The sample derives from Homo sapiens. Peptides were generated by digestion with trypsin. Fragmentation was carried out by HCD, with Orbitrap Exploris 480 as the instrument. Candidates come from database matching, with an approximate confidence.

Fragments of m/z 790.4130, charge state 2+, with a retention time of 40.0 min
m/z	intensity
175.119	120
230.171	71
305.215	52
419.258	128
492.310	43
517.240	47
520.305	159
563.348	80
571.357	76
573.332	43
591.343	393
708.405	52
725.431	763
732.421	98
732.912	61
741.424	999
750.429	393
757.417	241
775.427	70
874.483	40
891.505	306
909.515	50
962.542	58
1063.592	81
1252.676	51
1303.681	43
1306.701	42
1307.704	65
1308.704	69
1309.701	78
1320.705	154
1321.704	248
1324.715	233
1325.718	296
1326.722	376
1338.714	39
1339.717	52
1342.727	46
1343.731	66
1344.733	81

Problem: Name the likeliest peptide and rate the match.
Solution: [TMTpro]-NTAPS[Phospho]PGPSVIR (near certain)

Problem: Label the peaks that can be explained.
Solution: 175.119 [y1 +R], 571.357 [y5], 725.431 [y7 +PG], 419.258 [b1 +[TMTpro]-N], 520.305 [b2 +T], 591.343 [b3 +A], 708.405 [y7-NH3], 891.505 [y9-H3PO4], 962.542 [y10-H3PO4], 1063.592 [y11-H3PO4], 573.332 [b3-H2O], 757.417 [b5-H3PO4], 492.310 [a2], 563.348 [a3], 741.424 [precursor-H3PO4++], 305.215 [intact tag]

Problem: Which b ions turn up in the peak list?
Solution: b1, b2 and b3.

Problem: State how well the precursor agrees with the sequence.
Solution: Error in ppm: +1.4 (calculated m/z 790.4119).

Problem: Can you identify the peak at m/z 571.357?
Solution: Identity of m/z 571.357: y5 - the last 5 residues (PSVIR), charge 1+.

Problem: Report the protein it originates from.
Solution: Pleckstrin homology domain-containing family G member 2 (PLEKHG2, Q9H7P9), residues 465 to 476.